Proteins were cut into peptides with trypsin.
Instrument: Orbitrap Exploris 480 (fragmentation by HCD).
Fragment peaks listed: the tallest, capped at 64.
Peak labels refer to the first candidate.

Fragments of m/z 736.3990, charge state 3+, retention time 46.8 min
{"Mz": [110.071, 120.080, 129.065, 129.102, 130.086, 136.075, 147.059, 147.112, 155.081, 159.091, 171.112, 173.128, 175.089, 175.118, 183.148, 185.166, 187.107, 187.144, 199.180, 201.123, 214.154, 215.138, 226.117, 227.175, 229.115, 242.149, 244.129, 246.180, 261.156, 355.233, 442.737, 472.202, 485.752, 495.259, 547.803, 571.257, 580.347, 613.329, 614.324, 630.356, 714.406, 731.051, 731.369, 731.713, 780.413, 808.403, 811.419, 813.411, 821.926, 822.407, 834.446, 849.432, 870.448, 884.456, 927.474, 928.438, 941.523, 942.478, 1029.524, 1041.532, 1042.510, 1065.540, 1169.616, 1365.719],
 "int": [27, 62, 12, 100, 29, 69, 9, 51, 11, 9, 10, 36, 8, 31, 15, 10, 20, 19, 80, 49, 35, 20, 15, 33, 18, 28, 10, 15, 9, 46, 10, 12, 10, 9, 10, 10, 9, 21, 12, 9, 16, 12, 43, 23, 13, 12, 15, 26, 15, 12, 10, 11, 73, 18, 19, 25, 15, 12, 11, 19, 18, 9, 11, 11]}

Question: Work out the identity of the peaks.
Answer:
y1-18	129.102
a2	199.180
y16(2+)	870.448
F immonium	120.080
y1	147.112
b3	355.233
b2	227.175
y1-17	130.086
y7	813.411
y8	928.438
y2	246.180
int PSGTE	472.202
y10	1169.616
b16-18(2+)	834.446

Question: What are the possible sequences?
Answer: IIQIPSGTEVKIDGSFFEVK (99%)

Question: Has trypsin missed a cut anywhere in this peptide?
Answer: missed=1; after K11.

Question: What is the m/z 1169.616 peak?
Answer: m/z 1169.616 is identified as y10, representing the last 10 residues (KIDGSFFEVK), charge 1+.